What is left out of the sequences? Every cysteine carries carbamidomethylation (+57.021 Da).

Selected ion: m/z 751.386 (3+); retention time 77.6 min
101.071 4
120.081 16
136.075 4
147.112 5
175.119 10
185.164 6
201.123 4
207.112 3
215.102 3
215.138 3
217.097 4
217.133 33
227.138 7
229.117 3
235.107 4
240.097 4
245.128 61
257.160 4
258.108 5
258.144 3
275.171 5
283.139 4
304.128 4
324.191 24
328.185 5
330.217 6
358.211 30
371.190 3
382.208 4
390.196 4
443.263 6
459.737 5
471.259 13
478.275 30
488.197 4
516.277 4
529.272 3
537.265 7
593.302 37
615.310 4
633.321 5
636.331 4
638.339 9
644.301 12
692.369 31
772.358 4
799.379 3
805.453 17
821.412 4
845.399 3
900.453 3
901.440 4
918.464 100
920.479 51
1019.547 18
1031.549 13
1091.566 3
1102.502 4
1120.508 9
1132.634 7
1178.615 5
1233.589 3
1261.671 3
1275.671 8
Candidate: FSSPTLTEQELVDLVDGFVR
Chance of being right: 0.99
Alternatives: none close
Molecular formula: C101H158N24O34; Monoisotopic mass: 2251.1372 Da; Matched intensity: 40%; Bond coverage: 11 of 19; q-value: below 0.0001; Protein match: carbonyl reductase (NADPH) (LOC116298141, A0A6P8I3G2); Residues the ladder does not order: F1-S2, S3-L6, T7-Q9, G17-V19
What each peak is: y8 (920.479) | y5 (593.302) | y6 (692.369) | y4 (478.275) | y9 (1019.547) | y7 (805.453) | F immonium (120.081) | y1 (175.119) | b10 (1120.508) | y10 (1132.634) | int. LVD (328.185) | b6 (633.321) | b2-H2O (217.097) | b3-H2O (304.128) | y2-NH3 (257.160) | b6-H2O (615.310) | int. TEQE (488.197) | Q immonium (101.071) | b10-H2O (1102.502) | b2 (235.107) | y11 (1261.671) | b8-H2O (845.399) | int. QEL (371.190) | a2 (207.112) | b11 (1233.589)

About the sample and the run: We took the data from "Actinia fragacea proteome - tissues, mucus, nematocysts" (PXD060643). The sample comes from Actinia fragacea. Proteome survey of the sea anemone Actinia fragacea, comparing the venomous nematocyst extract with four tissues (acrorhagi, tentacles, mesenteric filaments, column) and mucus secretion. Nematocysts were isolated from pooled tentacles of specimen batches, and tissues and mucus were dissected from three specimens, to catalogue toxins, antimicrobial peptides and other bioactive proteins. Sample conditions: material: nematocysts; extract: SDT buffer protein extract, trypsin digest. enzyme=trypsin. Acquisition instrument: Q Exactive HF.